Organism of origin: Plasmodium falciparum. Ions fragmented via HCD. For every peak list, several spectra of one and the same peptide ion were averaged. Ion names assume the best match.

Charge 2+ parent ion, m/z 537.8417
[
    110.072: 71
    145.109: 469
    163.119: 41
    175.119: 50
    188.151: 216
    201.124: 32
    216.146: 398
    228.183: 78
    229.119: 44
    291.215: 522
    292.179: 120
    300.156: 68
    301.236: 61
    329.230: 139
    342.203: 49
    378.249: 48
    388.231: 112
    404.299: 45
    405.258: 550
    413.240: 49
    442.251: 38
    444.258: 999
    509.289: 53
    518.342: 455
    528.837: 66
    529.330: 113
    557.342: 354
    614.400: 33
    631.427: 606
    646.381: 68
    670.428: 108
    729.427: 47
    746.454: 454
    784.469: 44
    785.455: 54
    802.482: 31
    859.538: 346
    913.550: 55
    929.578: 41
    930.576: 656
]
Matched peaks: 291.215 y1 +K[iTRAQ4plex], 405.258 y2 +N, 518.342 y3 +I, 631.427 y4 +L, 746.454 y5 +D, 859.538 y6 +L, 216.146 b1 +[iTRAQ4plex]-A, 329.230 b2 +L, 444.258 b3 +D, 557.342 b4 +L, 670.428 b5 +I, 784.469 b6 +N, 388.231 y2-17, 614.400 y4-17, 729.427 y5-17, 188.151 a1, 301.236 a2, 528.837 parent-18^2, 529.330 parent-17^2, 201.124 internal LD-28, 229.119 internal LD, 342.203 internal LDL, 145.109 whole tag
Proposed sequence: [iTRAQ4plex]-ALDLINK[iTRAQ4plex] (very high)
PTMs: an iTRAQ 4-plex tag on the N-terminus and an iTRAQ 4-plex tag on K7; Formula: C43[13C]6H87N11[15N]2O13; Cleavages seen: 6 of 6; Stretches of unproven order: none